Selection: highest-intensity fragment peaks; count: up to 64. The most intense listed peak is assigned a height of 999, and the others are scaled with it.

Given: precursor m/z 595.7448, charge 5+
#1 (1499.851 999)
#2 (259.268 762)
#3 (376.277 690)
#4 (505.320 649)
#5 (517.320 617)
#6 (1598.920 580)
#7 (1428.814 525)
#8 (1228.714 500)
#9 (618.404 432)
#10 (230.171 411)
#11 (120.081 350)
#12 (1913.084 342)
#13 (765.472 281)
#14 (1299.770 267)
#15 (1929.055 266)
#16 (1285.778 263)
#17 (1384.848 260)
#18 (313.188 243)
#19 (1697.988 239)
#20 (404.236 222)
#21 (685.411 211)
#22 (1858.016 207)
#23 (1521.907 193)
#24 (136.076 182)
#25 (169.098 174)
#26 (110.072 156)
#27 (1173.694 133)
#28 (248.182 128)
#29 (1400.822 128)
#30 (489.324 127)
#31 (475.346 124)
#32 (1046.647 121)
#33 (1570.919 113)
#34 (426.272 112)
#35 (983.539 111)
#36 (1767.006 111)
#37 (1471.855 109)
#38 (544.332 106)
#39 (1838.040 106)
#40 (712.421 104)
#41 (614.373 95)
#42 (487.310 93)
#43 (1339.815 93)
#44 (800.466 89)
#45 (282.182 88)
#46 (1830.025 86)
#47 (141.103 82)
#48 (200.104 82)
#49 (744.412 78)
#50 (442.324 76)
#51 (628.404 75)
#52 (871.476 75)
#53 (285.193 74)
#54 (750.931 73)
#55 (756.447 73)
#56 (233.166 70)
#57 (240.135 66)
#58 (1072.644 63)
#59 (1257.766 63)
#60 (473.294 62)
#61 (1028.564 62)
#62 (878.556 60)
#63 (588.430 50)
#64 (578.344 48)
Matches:
1) (+229.16)-SSIPAADK(+229.16)AEAVVC(+57.02)APALFLEK(+229.16) - 99%
Formula: C126[13C]12H227N28[15N]3O38S | Precursor mass error: +2.0 ppm | Matched intensity: 65% | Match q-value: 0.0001 | Source protein: Triosephosphate isomerase (tpiA, P27876) | Measured neutral mass: 2973.688 Da | Order taken from the database: S1-S2, K8-A9, P16-A17
Explained peaks: immonium F at 120.081 | PA-CO internal at 141.103 | PA internal at 169.098 | intact tag at 230.171 | PAA internal at 240.135 | IPA internal at 282.182 | y(1) at 376.277 | b(2) at 404.236 | DK(+229.16) internal at 473.294 | y(2)-H2O at 487.310 | a(3) at 489.324 | y(2) at 505.320 | b(3) at 517.320 | ADK(+229.16) internal at 544.332 | b(4) at 614.373 | y(3) at 618.404 | b(5) at 685.411 | PAADK(+229.16) internal at 712.421 | b(6) at 756.447 | y(4) at 765.472 | b(7) at 871.476 | y(5) at 878.556 | y(7) at 1046.647 | b(9) at 1299.770 | a(10) at 1400.822 | b(10) at 1428.814 | a(11) at 1471.855 | b(11) at 1499.851 | a(12) at 1570.919 | b(12) at 1598.920 | b(13) at 1697.988 | a(14) at 1830.025 | b(14) at 1858.016 | b(15) at 1929.055

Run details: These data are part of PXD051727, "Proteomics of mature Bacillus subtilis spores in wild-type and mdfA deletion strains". The biological source of the sample is Bacillus subtilis PY79. Recorded for this sample: strain: PY79; material: mature spores; extract: high pH reversed-phase peptide fraction; fraction: 6. Proteolytic enzyme: trypsin. Acquired on Orbitrap Fusion.